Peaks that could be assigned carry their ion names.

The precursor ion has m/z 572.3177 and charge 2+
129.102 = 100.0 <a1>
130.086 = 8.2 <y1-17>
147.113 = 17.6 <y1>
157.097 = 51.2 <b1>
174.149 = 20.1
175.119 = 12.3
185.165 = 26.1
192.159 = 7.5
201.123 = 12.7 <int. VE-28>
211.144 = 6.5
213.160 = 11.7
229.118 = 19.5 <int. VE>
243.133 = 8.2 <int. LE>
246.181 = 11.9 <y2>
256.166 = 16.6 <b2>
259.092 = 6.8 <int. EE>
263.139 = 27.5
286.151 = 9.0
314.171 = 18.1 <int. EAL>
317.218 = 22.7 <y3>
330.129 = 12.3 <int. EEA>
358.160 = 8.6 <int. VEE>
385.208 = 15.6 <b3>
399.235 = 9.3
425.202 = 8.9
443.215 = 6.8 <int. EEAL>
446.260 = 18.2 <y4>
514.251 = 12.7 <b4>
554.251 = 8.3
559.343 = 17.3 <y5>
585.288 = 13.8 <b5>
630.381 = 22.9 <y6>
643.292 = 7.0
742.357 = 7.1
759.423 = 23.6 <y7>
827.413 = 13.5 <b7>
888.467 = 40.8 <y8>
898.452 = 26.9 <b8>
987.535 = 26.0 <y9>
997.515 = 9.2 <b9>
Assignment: [+43.0058]-IVEEALEAVK
Match confidence: firm, 99%
PTMs: carbamylation on the N-terminus | Formula: C50H86N12O18 | Calculated mass: 1142.6183 Da | Matched intensity: 78% | Stretches of unproven order: none

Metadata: The sample originates from Homo sapiens. Recorded for this sample: clinical group: histologically normal; time: fetal; material: brain; extract: basic reversed-phase peptide fractionation; method: basic reversed-phase fractionation, LTQ Orbitrap Elite; fraction: 04. The sample was digested using trypsin. Fragment ions were generated by HCD.